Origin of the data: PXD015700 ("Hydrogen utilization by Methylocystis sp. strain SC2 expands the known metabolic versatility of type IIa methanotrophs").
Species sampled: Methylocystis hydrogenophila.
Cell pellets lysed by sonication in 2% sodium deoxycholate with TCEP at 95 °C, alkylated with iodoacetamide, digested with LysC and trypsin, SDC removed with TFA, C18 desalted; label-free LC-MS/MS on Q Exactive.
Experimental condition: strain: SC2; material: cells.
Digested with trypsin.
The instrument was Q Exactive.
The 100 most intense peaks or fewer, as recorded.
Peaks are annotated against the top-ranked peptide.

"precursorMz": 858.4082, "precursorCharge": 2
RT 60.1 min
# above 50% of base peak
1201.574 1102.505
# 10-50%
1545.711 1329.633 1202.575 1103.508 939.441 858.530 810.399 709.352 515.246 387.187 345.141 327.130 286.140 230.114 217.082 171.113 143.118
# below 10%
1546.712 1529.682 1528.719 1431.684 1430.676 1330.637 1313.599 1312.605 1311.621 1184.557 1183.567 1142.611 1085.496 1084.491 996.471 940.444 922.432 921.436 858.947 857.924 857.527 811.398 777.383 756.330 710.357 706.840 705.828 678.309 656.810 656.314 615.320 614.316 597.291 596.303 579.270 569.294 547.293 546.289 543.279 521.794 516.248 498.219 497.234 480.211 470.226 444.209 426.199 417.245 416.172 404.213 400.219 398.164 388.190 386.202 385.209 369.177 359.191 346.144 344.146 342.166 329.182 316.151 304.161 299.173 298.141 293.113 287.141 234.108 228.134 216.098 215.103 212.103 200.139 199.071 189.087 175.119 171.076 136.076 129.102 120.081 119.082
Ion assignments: [(175.119, "y1 +R"), (304.161, "y2 +E"), (417.245, "y3 +I"), (546.289, "y4 +E"), (709.352, "y5 +Y"), (810.399, "y6 +T"), (939.441, "y7 +E"), (470.226, "y7^2"), (1102.505, "y8 +Y"), (1201.574, "y9 +V"), (1329.633, "y10 +Q"), (1430.676, "y11 +T"), (1545.711, "y12 +D"), (171.113, "b2 +AV"), (286.140, "b3 +D"), (387.187, "b4 +T"), (515.246, "b5 +Q"), (614.316, "b6 +V"), (777.383, "b7 +Y"), (400.219, "y3-NH3"), (921.436, "y7-H2O"), (1084.491, "y8-H2O"), (1183.567, "y9-H2O"), (1311.621, "y10-H2O"), (1312.605, "y10-NH3"), (656.314, "y10-H2O^2"), (706.840, "y11-H2O^2"), (369.177, "b4-H2O"), (497.234, "b5-H2O"), (498.219, "b5-NH3"), (596.303, "b6-H2O"), (597.291, "b6-NH3"), (143.118, "a2"), (359.191, "a4"), (189.087, "internal-DT-CO"), (199.071, "internal-DT-H2O"), (200.139, "internal-QV-CO"), (212.103, "internal-TQ-H2O"), (215.103, "internal-VD"), (217.082, "internal-DT"), (228.134, "internal-QV"), (230.114, "internal-TQ"), (293.113, "internal-YE"), (298.141, "internal-VDT-H2O"), (316.151, "internal-VDT"), (327.130, "internal-DTQ-H2O"), (329.182, "internal-TQV"), (345.141, "internal-DTQ"), (444.209, "internal-VDTQ"), (136.076, "immonium Y"), (287.141, "b3 iso1"), (346.144, "internal-DTQ iso1"), (388.190, "b4 iso1"), (516.248, "b5 iso1"), (547.293, "y4 iso1"), (615.320, "b6 iso1"), (656.810, "y10-H2O^2 iso1"), (710.357, "y5 iso1"), (811.398, "y6 iso1"), (922.432, "y7-H2O iso1"), (940.444, "y7 iso1"), (1085.496, "y8-H2O iso1"), (1103.508, "y8 iso1"), (1202.575, "y9 iso1"), (1313.599, "y10-NH3 iso1"), (1330.637, "y10 iso1"), (1431.684, "y11 iso1"), (1546.712, "y12 iso1")]
Call: AVDTQVYETYEIER [secure, 99%]
Calculated mass: 1714.8050 Da | Precursor error: -1.8 ppm | Matched intensity: 88% | Bonds covered: 12 of 13 | From protein: 3-isopropylmalate dehydrogenase (leuB, A0ABX6EIH5) | Observed mass: 1714.802 Da | Order not shown by the fragments: A1-V2